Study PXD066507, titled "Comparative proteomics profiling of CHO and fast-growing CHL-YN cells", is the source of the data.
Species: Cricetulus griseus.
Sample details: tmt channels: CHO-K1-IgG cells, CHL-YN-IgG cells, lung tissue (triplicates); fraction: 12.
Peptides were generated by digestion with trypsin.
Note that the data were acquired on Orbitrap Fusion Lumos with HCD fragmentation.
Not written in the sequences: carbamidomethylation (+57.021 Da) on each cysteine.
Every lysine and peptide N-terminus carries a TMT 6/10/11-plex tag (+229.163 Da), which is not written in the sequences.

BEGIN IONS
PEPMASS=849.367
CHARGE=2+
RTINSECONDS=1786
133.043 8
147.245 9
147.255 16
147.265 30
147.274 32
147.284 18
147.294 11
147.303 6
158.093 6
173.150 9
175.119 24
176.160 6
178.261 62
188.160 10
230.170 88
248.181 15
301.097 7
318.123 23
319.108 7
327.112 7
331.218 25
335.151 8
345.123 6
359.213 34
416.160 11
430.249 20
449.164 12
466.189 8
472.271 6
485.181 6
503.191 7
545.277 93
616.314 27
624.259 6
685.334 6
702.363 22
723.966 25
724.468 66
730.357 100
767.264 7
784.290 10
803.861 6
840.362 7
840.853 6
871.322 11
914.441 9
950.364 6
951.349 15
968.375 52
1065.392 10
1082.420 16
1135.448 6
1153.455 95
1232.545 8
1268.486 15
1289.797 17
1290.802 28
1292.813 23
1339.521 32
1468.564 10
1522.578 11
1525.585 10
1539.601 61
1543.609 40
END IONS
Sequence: EADANPSCASMCR
Posterior probability: 99%
Mods: only the fixed ones
Chemical formula: C62[13C]4H109N20[15N]O25S3
Explained intensity: 61%
Bonds covered: 11 of 12
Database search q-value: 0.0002
Precursor neutral mass: 1696.719 Da
Residues the ladder does not order: A9-S10
Annotated peaks:
- immonium C(cam), 133.043
- y1-NH3, 158.093
- y1, 175.119
- tag ion, 230.170
- SCA-H2O internal, 301.097
- y2-NH3, 318.123
- SCA internal, 319.108
- PSC-H2O internal, 327.112
- a1, 331.218
- y2, 335.151
- PSC internal, 345.123
- b1, 359.213
- PSCA internal, 416.160
- b2, 430.249
- y3-NH3, 449.164
- y3, 466.189
- PSCAS internal, 503.191
- b3, 545.277
- b4, 616.314
- y5, 624.259
- a5, 702.363
- b5, 730.357
- y6-NH3, 767.264
- y6, 784.290
- precursor-H2O^2, 840.362
- precursor-NH3^2, 840.853
- y7, 871.322
- b7, 914.441
- y8-H2O, 950.364
- y8-NH3, 951.349
- y8, 968.375
- y9-NH3, 1065.392
- y9, 1082.420
- y10-H2O, 1135.448
- y10, 1153.455
- b10, 1232.545
- y11, 1268.486
- y12, 1339.521